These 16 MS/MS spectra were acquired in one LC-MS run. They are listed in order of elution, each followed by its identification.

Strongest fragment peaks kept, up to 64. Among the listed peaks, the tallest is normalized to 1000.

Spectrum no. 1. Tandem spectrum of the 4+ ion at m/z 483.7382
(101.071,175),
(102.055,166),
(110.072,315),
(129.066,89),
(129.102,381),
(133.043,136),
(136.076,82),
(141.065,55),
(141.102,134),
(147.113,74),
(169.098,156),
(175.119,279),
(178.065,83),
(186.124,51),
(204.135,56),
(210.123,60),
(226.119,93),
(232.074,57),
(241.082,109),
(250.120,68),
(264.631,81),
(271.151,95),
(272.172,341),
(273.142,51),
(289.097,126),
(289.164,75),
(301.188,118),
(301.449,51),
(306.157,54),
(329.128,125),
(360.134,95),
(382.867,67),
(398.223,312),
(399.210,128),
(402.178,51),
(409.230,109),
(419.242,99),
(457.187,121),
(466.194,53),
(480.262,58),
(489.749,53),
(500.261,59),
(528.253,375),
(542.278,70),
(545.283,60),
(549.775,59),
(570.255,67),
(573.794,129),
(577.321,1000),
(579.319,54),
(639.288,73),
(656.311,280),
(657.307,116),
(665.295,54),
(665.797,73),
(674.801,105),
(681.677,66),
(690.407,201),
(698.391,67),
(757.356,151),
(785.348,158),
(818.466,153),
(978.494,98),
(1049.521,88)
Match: NRQEQEPAC(cam)QLPAHPR isolated at M+1 [almost certain]
Assignments:
101.071 immonium Q
102.055 immonium E
110.072 immonium H
133.043 immonium C(cam)
141.102 int. PA-CO
169.098 int. PA
175.119 y1
232.074 int. AC(cam)
264.631 b4++
271.151 b2
272.172 y2
289.097 int. C(cam)Q
289.164 y5++
306.157 int. PAH
329.128 int. PAC(cam)
360.134 int. AC(cam)Q
382.867 y10+++
399.210 b3
402.178 int. C(cam)QL
409.230 y3
419.242 int. LPAH
457.187 int. PAC(cam)Q
480.262 y4
489.749 y8++
500.261 a4
528.253 b4
573.794 y10++
577.321 y5
639.288 b5-NH3
656.311 b5
690.407 y6
757.356 a6
785.348 b6
818.466 y7
978.494 y8
1049.521 y9

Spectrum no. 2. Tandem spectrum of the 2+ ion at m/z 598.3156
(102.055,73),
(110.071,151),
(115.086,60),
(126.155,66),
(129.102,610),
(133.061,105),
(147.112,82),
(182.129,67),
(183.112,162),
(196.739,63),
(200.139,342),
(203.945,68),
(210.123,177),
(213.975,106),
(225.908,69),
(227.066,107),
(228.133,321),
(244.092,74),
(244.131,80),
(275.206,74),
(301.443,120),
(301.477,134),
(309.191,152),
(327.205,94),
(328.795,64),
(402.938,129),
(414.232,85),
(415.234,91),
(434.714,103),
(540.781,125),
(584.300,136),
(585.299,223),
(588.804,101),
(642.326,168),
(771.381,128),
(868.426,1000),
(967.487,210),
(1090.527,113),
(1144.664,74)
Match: QVVPEGQAGGPR isolated at M+1 [highly likely]
Assignments:
102.055 immonium E
200.139 a2
210.123 b2-H2O
228.133 b2
309.191 b3-H2O
327.205 b3
434.714 y9++
585.299 y6
588.804 precursor-H2O++
642.326 y7
771.381 y8
868.426 y9
967.487 y10

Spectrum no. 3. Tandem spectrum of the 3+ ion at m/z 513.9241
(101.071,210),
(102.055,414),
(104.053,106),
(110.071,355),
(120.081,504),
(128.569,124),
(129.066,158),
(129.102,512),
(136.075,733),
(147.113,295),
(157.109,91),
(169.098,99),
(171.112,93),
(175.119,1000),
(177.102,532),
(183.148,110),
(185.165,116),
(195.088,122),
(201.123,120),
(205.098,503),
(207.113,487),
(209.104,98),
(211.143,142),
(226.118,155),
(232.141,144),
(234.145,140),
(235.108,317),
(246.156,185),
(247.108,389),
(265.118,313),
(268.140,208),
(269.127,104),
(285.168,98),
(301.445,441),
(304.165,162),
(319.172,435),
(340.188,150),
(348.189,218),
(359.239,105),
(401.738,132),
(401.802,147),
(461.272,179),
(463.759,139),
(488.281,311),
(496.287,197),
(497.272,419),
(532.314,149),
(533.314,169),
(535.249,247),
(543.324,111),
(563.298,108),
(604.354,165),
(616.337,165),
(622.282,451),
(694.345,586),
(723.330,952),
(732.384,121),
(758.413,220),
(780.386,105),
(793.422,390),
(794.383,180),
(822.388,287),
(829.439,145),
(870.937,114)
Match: QRPPEADEQELAR isolated at M+1 [highly likely]
Assignments:
101.071 a1
102.055 immonium E
157.109 y1-H2O
175.119 y1
246.156 y2
268.140 b2-NH3
285.168 b2
359.239 y3
488.281 y4
616.337 y5
794.383 b7

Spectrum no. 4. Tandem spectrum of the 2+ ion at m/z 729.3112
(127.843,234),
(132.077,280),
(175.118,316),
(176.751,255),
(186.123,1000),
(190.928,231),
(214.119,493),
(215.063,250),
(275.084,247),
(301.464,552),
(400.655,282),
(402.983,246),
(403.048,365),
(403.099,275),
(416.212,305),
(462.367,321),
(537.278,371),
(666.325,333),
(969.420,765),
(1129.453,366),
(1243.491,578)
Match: NVNC(cam)STDESFQR isolated at M+1 [almost certain]
Assignments:
175.118 y1
186.123 a2
214.119 b2
537.278 y4
666.325 y5
969.420 y8
1129.453 y9
1243.491 y10

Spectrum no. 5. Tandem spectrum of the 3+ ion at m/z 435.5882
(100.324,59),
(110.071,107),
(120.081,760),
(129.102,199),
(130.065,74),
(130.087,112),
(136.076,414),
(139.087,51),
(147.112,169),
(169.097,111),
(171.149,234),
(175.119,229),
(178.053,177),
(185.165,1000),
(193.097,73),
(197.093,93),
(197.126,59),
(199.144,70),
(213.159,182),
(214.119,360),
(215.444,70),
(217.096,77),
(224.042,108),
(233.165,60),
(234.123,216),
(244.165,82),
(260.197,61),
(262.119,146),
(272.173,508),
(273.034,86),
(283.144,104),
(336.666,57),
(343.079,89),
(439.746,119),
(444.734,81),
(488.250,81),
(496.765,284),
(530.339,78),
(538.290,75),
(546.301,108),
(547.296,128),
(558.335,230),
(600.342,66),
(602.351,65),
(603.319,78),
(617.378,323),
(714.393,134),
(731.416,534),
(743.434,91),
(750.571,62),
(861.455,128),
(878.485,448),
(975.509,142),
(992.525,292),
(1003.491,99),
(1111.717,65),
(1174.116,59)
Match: LVVNFNSNRLK isolated at M+1 [almost certain]
Assignments:
120.081 immonium F
129.102 y1-H2O
130.087 y1-NH3
147.112 y1
171.149 int. VV-CO
185.165 a2
199.144 int. VV
213.159 b2
214.119 int. VN
234.123 int. NF-CO
260.197 y2
262.119 int. NF
439.746 y7++
488.250 y8-NH3++
496.765 y8++
530.339 y4
546.301 y9++
600.342 y5-NH3
617.378 y5
714.393 y6-NH3
731.416 y6
861.455 y7-NH3
878.485 y7
975.509 y8-NH3
992.525 y8

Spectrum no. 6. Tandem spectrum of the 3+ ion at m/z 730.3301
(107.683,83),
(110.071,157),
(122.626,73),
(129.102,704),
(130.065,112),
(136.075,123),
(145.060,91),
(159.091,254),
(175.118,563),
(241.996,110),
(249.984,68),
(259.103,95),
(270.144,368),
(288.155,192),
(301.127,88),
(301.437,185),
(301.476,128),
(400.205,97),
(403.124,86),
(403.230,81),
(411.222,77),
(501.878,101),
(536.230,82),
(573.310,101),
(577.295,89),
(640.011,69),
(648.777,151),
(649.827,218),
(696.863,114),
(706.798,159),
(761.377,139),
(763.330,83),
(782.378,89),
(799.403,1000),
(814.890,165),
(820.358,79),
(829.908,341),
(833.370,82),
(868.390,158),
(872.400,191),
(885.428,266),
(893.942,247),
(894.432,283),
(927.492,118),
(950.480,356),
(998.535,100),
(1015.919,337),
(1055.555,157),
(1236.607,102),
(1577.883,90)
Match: SGNWDNTDGWGAKPEGAAAQR isolated at M+1 [almost certain]
Assignments:
145.060 b2
159.091 immonium W
175.118 y1
259.103 b3
301.127 int. GWG
400.205 y8++
573.310 y6
649.827 y13++
782.378 y8-NH3
799.403 y8
814.890 y16++
872.400 y17++
927.492 y9
998.535 y10
1055.555 y11

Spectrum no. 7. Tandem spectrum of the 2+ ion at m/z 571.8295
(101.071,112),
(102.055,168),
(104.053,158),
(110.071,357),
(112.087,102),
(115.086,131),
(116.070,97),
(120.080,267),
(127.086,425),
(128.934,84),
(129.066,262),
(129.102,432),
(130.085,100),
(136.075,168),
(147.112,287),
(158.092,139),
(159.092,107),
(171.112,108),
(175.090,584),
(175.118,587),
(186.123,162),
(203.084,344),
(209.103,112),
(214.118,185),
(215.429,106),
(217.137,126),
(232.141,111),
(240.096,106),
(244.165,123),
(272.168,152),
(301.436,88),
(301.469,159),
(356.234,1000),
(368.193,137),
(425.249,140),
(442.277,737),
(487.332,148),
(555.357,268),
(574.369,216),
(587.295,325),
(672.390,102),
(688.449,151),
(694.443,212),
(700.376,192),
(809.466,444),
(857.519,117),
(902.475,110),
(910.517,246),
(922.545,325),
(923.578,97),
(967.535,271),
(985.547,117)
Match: AMLDRIPLGR isolated at M+1 [almost certain]
Assignments:
104.053 immonium M
112.087 immonium R-NH3
158.092 y1-NH3
171.112 int. LG
175.090 a2
175.118 y1
203.084 b2
232.141 y2
356.234 y6++
425.249 y4-NH3
442.277 y4
555.357 y5
587.295 b5
700.376 b6
809.466 y7-NH3
910.517 b8
922.545 y8-NH3
967.535 b9

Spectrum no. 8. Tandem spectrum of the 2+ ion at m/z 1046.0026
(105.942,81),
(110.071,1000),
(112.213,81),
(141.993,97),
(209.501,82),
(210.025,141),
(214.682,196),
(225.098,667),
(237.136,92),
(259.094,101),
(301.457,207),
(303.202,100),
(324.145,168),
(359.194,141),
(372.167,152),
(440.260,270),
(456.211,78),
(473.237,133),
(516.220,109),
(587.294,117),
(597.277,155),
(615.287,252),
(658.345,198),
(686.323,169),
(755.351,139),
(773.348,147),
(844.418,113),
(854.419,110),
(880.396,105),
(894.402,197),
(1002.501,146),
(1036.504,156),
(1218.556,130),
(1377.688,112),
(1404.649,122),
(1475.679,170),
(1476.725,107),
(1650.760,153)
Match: HSFSGVASVESASGEAFHVGK isolated at M+1 [almost certain]
Assignments:
110.071 immonium H
225.098 b2
237.136 int. HV
303.202 y3
372.167 b3
440.260 y4
516.220 b5
587.294 a6
597.277 b6-H2O
615.287 b6
686.323 b7
755.351 b8-H2O
773.348 b8
844.418 y8
854.419 b9-H2O
894.402 b18++
1002.501 y10
1036.504 precursor-H2O++
1218.556 y12
1404.649 y14
1650.760 b17

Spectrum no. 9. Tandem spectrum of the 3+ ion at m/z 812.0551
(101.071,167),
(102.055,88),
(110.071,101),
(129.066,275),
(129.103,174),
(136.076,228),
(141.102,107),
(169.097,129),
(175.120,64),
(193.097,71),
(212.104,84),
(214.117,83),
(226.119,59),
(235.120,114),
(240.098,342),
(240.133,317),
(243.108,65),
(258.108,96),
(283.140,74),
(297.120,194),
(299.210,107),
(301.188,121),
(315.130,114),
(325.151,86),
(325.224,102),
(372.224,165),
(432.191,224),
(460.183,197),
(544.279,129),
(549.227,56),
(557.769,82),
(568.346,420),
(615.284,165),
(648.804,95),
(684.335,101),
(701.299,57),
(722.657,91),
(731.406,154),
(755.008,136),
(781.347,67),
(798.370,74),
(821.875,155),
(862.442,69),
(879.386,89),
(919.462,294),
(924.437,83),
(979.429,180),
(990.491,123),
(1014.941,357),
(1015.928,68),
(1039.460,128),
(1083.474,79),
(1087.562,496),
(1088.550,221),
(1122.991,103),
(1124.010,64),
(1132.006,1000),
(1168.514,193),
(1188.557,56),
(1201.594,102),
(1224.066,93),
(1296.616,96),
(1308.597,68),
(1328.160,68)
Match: EQGYAPSGTVNQNPAGMYPVAGPK isolated at M+1 [highly likely]
Assignments:
101.071 immonium Q
102.055 a1
129.103 y1-H2O
136.076 immonium Y
226.119 int. PAG
240.098 b2-H2O
258.108 b2
283.140 int. NPA
297.120 b3-H2O
301.188 y3
315.130 b3
372.224 y4
460.183 b4-H2O
544.279 y11++
549.227 b5
568.346 y6
731.406 y7
862.442 y8
919.462 y9
990.491 y10
1087.562 y11
1088.550 y22++
1201.594 y12

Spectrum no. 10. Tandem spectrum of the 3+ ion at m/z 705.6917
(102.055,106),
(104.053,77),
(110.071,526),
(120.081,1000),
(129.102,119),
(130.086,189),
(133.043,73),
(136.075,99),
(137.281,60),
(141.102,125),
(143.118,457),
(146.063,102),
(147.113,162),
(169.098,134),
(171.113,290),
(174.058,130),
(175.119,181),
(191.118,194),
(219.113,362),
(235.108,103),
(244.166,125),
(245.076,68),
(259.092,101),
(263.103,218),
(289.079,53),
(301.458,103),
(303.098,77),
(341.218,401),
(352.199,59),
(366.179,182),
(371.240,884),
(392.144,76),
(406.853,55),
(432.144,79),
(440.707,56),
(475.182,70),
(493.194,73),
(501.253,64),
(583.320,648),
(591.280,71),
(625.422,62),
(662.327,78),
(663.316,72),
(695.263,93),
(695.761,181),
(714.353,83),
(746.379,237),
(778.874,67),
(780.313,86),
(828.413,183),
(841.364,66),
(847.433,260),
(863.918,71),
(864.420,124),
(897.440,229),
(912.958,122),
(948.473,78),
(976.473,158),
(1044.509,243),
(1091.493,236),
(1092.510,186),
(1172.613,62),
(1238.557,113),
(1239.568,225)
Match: FAAPAVETRPSIWGEC(cam)PPK isolated at M+2 [almost certain]
Assignments:
102.055 immonium E
120.081 immonium F
129.102 y1-H2O
130.086 y1-NH3
133.043 immonium C(cam)
147.113 y1
171.113 y3++
191.118 a2
219.113 b2
244.166 y2
341.218 y3
501.253 y4
714.353 y12++
778.874 y13++
828.413 y14++
863.918 y15++
864.420 y15++ M+1

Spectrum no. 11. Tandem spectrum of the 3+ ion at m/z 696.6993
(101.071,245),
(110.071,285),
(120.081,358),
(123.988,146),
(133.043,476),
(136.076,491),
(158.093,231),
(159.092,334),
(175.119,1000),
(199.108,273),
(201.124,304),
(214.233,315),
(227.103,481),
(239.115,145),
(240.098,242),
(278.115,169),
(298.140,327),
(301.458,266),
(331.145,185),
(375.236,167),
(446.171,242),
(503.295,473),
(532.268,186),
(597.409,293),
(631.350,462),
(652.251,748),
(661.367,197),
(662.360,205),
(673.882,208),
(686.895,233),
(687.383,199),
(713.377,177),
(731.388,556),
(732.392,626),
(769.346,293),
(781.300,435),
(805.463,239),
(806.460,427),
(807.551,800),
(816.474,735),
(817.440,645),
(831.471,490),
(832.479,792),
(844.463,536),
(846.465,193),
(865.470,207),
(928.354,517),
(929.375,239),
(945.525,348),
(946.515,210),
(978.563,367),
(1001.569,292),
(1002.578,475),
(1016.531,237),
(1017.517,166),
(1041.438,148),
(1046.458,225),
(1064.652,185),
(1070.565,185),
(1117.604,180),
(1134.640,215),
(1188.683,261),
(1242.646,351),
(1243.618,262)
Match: RWLSTSIPEAQWQGSLAR isolated at M+2 [highly likely]
Assignments:
101.071 immonium Q
158.093 y1-NH3
159.092 immonium W
175.119 y1
298.140 int. PEA
503.295 y5
631.350 y6
713.377 b6-H2O
731.388 b6
732.392 b6 M+1
816.474 a7
817.440 y7
844.463 b7
1016.531 y9
1070.565 b9
1242.646 y11

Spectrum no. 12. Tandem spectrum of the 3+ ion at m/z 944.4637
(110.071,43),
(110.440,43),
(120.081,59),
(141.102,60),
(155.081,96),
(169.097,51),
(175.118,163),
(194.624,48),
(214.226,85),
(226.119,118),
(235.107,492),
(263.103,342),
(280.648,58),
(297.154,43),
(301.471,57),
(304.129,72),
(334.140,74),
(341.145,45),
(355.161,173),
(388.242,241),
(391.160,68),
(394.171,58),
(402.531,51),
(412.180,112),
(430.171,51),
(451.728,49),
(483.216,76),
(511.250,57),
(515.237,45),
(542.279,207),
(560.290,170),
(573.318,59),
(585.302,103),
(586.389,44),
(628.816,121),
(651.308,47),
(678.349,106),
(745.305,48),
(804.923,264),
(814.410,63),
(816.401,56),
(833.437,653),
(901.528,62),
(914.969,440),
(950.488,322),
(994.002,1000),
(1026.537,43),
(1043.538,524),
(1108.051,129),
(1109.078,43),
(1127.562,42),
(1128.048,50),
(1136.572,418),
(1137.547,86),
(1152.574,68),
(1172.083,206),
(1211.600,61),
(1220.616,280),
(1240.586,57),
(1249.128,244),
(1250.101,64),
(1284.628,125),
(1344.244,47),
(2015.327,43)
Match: DFAGPAGEVSAYGPGVVSPAVVQDGDGRR isolated at M+1 [almost certain]
Assignments:
120.081 immonium F
141.102 int. PA-CO
155.081 int. GP
169.097 int. PA
175.118 y1
194.624 y3++
226.119 int. AGP
235.107 a2
263.103 b2
280.648 y5++
297.154 int. AGPA
334.140 b3
355.161 int. PAGE
388.242 y3
391.160 b4
451.728 y8++
542.279 y5-H2O
560.290 y5
585.302 y11++
628.816 y12++
678.349 y13++
745.305 b8
804.923 y16++
833.437 y17++
914.969 y18++
950.488 y19++
994.002 y20++
1043.538 y21++
1108.051 y22++
1127.562 y23-H2O++
1128.048 y23-NH3++
1136.572 y23++
1152.574 y11-NH3
1172.083 y24++
1211.600 y25-H2O++
1220.616 y25++
1249.128 y26++
1284.628 y27++

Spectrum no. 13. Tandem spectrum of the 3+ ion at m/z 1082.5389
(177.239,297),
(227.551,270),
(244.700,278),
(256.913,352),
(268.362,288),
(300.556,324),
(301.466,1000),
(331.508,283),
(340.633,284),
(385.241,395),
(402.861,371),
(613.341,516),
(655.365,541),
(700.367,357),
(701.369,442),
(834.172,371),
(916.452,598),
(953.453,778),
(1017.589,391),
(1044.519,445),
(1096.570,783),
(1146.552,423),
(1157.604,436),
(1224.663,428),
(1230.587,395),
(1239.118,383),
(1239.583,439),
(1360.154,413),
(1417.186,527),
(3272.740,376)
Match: LPTTLELGQ(deam)C(cam)IIHAENDDKPEGLSPNLNR [highly likely]
Assignments:
613.341 y5
655.365 b6
700.367 y6
953.453 y17++
1096.570 y10
1146.552 y20++
1224.663 y11
1230.587 y22-H2O++
1239.583 y22++
1417.186 y25++

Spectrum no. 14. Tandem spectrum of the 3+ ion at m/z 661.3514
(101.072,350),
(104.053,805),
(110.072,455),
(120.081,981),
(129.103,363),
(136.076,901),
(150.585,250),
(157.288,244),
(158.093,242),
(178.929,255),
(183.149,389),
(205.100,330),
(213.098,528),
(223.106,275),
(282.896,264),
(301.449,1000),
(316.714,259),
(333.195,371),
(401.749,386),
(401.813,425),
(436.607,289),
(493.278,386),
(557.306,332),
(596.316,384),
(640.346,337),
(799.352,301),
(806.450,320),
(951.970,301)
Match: IIHEFPQYFPLGVVQHG isolated at M+1 [highly likely]
Assignments:
101.072 immonium Q
110.072 immonium H
120.081 immonium F
136.076 immonium Y
213.098 y2
493.278 b4
596.316 y6
640.346 b5
806.450 y8

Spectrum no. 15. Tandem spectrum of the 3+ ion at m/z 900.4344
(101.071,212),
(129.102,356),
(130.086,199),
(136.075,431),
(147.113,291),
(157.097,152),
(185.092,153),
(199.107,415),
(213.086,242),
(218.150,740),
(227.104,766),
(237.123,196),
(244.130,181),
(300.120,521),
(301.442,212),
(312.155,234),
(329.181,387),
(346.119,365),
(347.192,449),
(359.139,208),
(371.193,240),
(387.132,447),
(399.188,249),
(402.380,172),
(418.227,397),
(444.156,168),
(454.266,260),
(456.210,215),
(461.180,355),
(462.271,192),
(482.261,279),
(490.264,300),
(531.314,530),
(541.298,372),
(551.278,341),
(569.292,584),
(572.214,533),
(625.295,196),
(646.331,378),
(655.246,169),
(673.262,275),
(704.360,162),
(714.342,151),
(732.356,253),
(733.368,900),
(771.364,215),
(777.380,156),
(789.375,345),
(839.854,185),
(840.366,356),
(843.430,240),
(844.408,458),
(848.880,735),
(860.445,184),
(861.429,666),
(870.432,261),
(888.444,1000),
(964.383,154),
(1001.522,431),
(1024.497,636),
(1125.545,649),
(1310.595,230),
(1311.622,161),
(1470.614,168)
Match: SPDVGLYGVIPEC(cam)GQTYQSDLAEAK isolated at M+2 [almost certain]
Assignments:
101.071 immonium Q
129.102 y1-H2O
130.086 y1-NH3
136.075 immonium Y
147.113 y1
157.097 a2
185.092 b2
199.107 int. PE-CO
213.086 int. PD
218.150 y2
227.104 int. PE
300.120 b3
312.155 int. PDV
329.181 y3-H2O
346.119 int. C(cam)GQ
347.192 y3
371.193 a4
387.132 int. PEC(cam)
399.188 b4
418.227 y4
444.156 int. PEC(cam)G
456.210 b5
482.261 int. PDVGL
531.314 y5
541.298 a6
551.278 b6-H2O
569.292 b6
572.214 int. PEC(cam)GQ
646.331 y6
673.262 int. PEC(cam)GQT
704.360 a7
714.342 b7-H2O
732.356 b7
733.368 y7
771.364 b8-H2O
789.375 b8
840.366 y15-NH3++
843.430 y8-H2O
844.408 y8-NH3
848.880 y15++
860.445 a9
861.429 y8
870.432 b9-H2O
888.444 b9
1001.522 b10
1024.497 y9
1125.545 y10

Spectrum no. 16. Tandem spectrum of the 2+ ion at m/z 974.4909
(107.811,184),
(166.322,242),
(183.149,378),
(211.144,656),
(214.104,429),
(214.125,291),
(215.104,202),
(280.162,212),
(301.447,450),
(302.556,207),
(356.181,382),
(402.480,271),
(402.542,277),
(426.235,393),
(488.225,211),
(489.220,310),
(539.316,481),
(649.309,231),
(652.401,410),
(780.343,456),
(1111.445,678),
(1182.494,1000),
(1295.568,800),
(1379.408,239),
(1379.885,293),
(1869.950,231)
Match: IPLSQLLASEDMTMNQR isolated at M+1 [highly likely]
Assignments:
183.149 a2
211.144 b2
426.235 int. PLSQ
539.316 b5
649.309 y5
652.401 b6
780.343 y6
1111.445 y9
1182.494 y10
1295.568 y11

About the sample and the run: The sample was taken from Sus scrofa domesticus. For digestion, trypsin was used. Spectra from Q Exactive HF, fragmentation method HCD.